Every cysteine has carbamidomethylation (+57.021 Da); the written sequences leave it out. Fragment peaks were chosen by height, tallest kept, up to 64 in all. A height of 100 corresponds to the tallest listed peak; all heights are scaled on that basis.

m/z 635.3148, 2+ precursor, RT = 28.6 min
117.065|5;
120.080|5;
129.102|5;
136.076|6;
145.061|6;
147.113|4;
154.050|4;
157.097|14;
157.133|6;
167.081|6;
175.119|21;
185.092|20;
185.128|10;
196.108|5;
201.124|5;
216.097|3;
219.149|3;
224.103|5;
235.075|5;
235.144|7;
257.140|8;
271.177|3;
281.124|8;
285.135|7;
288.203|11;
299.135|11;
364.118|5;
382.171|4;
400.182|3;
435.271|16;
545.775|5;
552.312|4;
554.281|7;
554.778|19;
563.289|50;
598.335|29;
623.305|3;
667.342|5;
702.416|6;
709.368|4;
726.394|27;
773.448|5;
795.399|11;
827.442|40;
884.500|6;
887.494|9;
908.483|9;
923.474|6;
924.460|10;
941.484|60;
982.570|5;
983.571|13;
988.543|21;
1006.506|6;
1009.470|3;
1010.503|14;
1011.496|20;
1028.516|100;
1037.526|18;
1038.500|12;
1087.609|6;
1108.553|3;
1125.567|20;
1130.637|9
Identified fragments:
175.119,y1
288.203,y2
435.271,y3
598.335,y4
726.394,y5
827.442,y6
941.484,y7
1028.516,y8
1125.567,y9
563.289,y9++
145.061,b2
271.177,y2-NH3
709.368,y5-NH3
923.474,y7-H2O
924.460,y7-NH3
1010.503,y8-H2O
1011.496,y8-NH3
554.281,y9-H2O++
554.778,y9-NH3++
224.103,b3-H2O
117.065,a2
157.097,internal-SP-CO
167.081,internal-SP-H2O
185.092,internal-SP
216.097,internal-NT
281.124,internal-PSN-H2O
299.135,internal-PSN
400.182,internal-PSNT
120.080,imm F
136.076,imm Y
Proposed peptide: GSPSNTQYFLR
Estimated confidence: almost certain
Modifications: none
Calculated mass: 1268.6149 Da
Error: +0.1 ppm
Intensity explained: 70%
Bond coverage: 9 of 10
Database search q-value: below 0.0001
Protein: TPR repeat-containing protein (Fjoh_0846, A5FLP6)
Residues: 46-56
Organism: Flavobacterium johnsoniae
Observed mass: 1268.615 Da
Order not fixed by the main ion series: G1-S2
Probably co-isolated: SM[Oxidation]ELQDTYLR/2 at m/z 636.30, with b2 235.075, b3 364.118, y4 552.312, y5 667.342, y6 795.399, y7 908.483, y8 1037.526

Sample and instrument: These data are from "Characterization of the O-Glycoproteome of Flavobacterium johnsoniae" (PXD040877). Material from Flavobacterium johnsoniae UW101 was analysed. Conditions of this sample: strain: UW101; extract: SDS-PAGE gel bands, trypsin digest. The enzyme used for digestion was trypsin. Mass spectrometer used: Orbitrap Fusion Lumos.